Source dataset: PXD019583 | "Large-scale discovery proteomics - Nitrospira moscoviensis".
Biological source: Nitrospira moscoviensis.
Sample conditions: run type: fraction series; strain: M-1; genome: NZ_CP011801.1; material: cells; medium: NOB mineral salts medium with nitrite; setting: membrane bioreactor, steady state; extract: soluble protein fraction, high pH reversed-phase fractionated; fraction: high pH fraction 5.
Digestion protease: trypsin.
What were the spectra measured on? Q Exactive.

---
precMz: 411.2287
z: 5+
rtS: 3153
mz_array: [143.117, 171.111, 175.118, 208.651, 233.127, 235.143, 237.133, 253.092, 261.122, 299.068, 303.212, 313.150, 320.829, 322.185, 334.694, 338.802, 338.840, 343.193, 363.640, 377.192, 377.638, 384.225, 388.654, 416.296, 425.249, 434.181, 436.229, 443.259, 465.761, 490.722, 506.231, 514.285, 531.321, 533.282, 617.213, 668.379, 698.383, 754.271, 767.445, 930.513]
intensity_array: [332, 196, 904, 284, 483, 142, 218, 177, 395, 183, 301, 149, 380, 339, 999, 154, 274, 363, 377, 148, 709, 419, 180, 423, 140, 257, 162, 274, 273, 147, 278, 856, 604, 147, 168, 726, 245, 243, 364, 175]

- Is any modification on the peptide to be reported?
  No, there is none to report.

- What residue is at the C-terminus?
  That is arginine (R).

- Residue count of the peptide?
  Its length is 18 residues.

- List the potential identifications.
  SNKLPTGIVDPYVHDLKR - very high

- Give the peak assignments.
  internal GI-CO 143.117 | internal GI 171.111 | y1 175.118 | y3(2+) 208.651 | internal PY-CO 233.127 | internal VH 237.133 | internal HD 253.092 | internal PY 261.122 | y2 303.212 | b3-NH3 313.150 | y5(2+) 334.694 | y8(3+) 343.193 | y6(2+) 384.225 | y3 416.296 | b4-H2O 425.249 | b4 443.259 | y7(2+) 465.761 | y8(2+) 514.285 | y4 531.321 | y5 668.379 | b7 698.383 | y6 767.445 | y7 930.513
Apparently also in the isolation window: HC(+57.02)DFGHIIEPNFR (4+, m/z 411.19): y2 322.185 | y3 436.229 | y4 533.282 | b5 617.213 | b6 754.271